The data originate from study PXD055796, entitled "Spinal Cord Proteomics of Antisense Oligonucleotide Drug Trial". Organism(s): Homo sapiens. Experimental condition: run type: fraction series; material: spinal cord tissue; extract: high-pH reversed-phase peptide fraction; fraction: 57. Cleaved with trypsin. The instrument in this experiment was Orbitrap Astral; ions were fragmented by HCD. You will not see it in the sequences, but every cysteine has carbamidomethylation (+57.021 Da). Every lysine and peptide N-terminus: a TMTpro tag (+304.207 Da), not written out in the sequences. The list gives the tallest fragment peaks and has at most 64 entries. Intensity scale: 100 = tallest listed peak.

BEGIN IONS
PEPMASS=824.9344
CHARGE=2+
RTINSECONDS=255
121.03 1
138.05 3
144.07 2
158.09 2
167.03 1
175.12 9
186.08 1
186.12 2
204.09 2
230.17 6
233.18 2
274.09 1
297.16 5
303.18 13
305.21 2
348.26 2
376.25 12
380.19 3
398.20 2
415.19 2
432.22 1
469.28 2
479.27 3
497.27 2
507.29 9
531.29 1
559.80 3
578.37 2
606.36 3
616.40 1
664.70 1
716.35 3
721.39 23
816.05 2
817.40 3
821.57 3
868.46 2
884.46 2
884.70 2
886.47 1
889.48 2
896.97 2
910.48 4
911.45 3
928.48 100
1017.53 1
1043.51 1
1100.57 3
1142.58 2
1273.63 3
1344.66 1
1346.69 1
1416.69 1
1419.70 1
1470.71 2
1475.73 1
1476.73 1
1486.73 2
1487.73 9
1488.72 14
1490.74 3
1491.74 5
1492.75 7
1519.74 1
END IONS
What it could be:
1. AMVDPAQTVEQR, 0.99
Modified residues: only the fixed ones
Calculated monoisotopic mass: 1647.8575 Da
Mass error: -2.0 ppm
Explained intensity: 67%
Backbone bonds with an ion: 10 of 11
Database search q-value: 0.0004
Protein match: Carnitine O-palmitoyltransferase 1, liver isoform (CPT1A, P50416)
Position in protein: 618-629
Species: Homo sapiens
Fragment assignments: y_1 = 175.12, y_2 = 303.18, y_3 = 432.22, y_4 = 531.29, y_8 = 928.48, y_9 = 1043.51, y_10 = 1142.58, y_11 = 1273.63, b_1 = 376.25, b_2 = 507.29, b_3 = 606.36, b_4 = 721.39, b_6 = 889.48, b_7 = 1017.53, b_10 = 1346.69, y_1-NH3 = 158.09, y_3-NH3 = 415.19, y_8-H2O = 910.48, y_8-NH3 = 911.45, b_8-H2O = 1100.57, a_1 = 348.26, a_3 = 578.37, int(PAQ) = 297.16, int(PAQT) = 398.20, int(PAQTV) = 497.27, tag ion = 305.21